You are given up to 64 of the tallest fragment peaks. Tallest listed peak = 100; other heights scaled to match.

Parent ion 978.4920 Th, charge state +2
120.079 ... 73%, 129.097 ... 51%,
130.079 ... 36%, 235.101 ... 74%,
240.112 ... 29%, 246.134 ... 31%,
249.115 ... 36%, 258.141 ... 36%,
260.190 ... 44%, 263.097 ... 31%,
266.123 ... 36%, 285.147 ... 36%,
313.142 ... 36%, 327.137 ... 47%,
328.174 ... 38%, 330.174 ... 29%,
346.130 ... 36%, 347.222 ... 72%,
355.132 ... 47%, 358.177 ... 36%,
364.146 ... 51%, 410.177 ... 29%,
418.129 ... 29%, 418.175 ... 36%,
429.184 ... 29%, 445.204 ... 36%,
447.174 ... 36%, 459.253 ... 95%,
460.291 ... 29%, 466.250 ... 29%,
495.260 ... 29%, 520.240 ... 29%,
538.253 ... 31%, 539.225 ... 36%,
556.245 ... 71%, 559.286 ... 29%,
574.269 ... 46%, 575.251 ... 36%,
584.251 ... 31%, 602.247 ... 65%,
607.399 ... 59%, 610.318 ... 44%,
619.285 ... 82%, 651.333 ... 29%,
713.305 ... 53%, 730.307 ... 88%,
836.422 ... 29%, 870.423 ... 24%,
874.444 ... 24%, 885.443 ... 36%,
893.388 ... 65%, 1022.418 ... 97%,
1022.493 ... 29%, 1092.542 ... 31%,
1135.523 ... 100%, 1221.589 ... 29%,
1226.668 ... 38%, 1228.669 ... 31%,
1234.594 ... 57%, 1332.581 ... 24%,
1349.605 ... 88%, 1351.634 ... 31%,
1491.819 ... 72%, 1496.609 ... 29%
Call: DFTTHQYELVDFLSLK (confident, 99%)
Molecular formula: C91H134N20O28; Precursor mass error: +0.9 ppm; Cleavages seen: 12 of 15; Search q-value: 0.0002; Source protein: Serine/threonine-protein kinase CtkA (ctkA, Q9ZKJ5); Location: 89-104; Species: Helicobacter pylori; Observed mass: 1954.969 Da
Fragment matches:
120.079 ... 73% = F immonium, 129.097 ... 51% = ?,
130.079 ... 36% = ?, 235.101 ... 74% = a2,
240.112 ... 29% = ?, 246.134 ... 31% = ?,
249.115 ... 36% = ?, 258.141 ... 36% = ?,
260.190 ... 44% = y2, 263.097 ... 31% = b2,
266.123 ... 36% = internal HQ, 285.147 ... 36% = ?,
313.142 ... 36% = ?, 327.137 ... 47% = ?,
328.174 ... 38% = ?, 330.174 ... 29% = ?,
346.130 ... 36% = b3-18, 347.222 ... 72% = y3,
355.132 ... 47% = ?, 358.177 ... 36% = ?,
364.146 ... 51% = b3, 410.177 ... 29% = ?,
418.129 ... 29% = ?, 418.175 ... 36% = ?,
429.184 ... 29% = internal HQY, 445.204 ... 36% = ?,
447.174 ... 36% = b4-18, 459.253 ... 95% = y8-17^2+,
460.291 ... 29% = ?, 466.250 ... 29% = ?,
495.260 ... 29% = ?, 520.240 ... 29% = ?,
538.253 ... 31% = ?, 539.225 ... 36% = ?,
556.245 ... 71% = ?, 559.286 ... 29% = ?,
574.269 ... 46% = a5, 575.251 ... 36% = ?,
584.251 ... 31% = b5-18, 602.247 ... 65% = b5,
607.399 ... 59% = y5, 610.318 ... 44% = ?,
619.285 ... 82% = ?, 651.333 ... 29% = ?,
713.305 ... 53% = b6-17, 730.307 ... 88% = b6,
836.422 ... 29% = ?, 870.423 ... 24% = ?,
874.444 ... 24% = ?, 885.443 ... 36% = ?,
893.388 ... 65% = b7, 1022.418 ... 97% = b8,
1022.493 ... 29% = ?, 1092.542 ... 31% = ?,
1135.523 ... 100% = b9, 1221.589 ... 29% = ?,
1226.668 ... 38% = y10, 1228.669 ... 31% = ?,
1234.594 ... 57% = b10, 1332.581 ... 24% = b11-17,
1349.605 ... 88% = b11, 1351.634 ... 31% = ?,
1491.819 ... 72% = y12, 1496.609 ... 29% = ?

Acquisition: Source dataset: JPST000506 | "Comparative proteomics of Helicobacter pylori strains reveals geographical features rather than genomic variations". Sample details: organism: Helicobacter pylori. Protein digestion was performed with trypsin.